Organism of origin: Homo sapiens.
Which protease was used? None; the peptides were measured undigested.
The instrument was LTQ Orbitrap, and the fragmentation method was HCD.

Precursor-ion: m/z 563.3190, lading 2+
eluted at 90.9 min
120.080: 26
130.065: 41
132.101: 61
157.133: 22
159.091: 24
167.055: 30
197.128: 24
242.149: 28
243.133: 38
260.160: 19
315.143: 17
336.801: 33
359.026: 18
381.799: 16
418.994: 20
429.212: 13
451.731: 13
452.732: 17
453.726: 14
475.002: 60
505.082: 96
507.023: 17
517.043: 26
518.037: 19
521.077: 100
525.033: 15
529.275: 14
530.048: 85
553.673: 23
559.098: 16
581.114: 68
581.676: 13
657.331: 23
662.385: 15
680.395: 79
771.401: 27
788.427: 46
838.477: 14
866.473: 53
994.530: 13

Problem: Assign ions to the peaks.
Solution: {"y1+": 132.101, "y2+": 260.160, "y6+": 788.427, "b6+": 680.395, "b7+": 866.473, "b8+": 994.530, "y2-H2O+": 242.149, "y2-NH3+": 243.133, "y3-NH3+": 429.212, "y6-NH3+": 771.401, "b6-H2O+": 662.385, "a2+": 197.128, "a7+": 838.477, "int(DKVW)": 529.275, "imm(W)": 159.091}

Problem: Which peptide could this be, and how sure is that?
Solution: {"[Gln->pyro-Glu]-QLIDKVWQL": "very high, 99%"}